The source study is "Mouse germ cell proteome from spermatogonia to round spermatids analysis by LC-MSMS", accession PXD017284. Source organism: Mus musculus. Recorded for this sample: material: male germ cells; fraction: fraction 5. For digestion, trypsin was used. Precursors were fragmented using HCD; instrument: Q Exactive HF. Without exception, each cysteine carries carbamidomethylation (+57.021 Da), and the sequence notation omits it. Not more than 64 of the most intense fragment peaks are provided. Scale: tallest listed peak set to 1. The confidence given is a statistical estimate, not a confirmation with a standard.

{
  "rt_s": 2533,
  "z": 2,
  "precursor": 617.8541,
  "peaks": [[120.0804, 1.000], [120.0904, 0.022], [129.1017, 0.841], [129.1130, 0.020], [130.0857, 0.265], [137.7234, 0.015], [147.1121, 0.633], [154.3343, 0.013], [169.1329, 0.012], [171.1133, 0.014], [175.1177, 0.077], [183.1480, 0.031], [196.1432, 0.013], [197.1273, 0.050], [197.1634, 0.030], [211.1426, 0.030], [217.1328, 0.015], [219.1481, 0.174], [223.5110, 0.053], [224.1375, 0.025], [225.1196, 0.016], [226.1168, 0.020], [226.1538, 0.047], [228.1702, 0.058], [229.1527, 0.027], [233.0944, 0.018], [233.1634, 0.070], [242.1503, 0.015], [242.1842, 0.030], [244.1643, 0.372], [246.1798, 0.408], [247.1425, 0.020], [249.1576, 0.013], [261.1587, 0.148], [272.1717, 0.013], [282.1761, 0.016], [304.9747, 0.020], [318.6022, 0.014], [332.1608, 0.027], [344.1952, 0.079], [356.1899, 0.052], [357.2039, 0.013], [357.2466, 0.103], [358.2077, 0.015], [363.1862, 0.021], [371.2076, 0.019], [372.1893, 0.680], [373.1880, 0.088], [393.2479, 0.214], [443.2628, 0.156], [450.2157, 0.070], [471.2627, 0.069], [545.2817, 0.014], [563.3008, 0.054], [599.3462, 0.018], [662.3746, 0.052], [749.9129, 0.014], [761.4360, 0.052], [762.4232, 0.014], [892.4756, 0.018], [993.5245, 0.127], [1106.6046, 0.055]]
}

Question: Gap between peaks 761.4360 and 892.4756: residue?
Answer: gap=131.0396; residue=methionine (M); residue mass=131.0405

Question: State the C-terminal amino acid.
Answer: Residue: lysine (K).

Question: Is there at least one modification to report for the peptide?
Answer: Negative.

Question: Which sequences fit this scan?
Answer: KLTMVVLSSEK
Probability: 0.99
Lower-ranked matches: n/a

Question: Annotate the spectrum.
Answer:
ion	m/z
y1	147.11
y3	363.19
y4	450.22
y5	563.30
y6	662.37
y7	761.44
y8	892.48
y9	993.52
y10	1106.60
b2	242.18
b7^2+	393.25
y1-H2O	129.10
y1-NH3	130.09
int TMV	332.16
int MVVL	443.26

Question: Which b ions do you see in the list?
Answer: b2 and b7.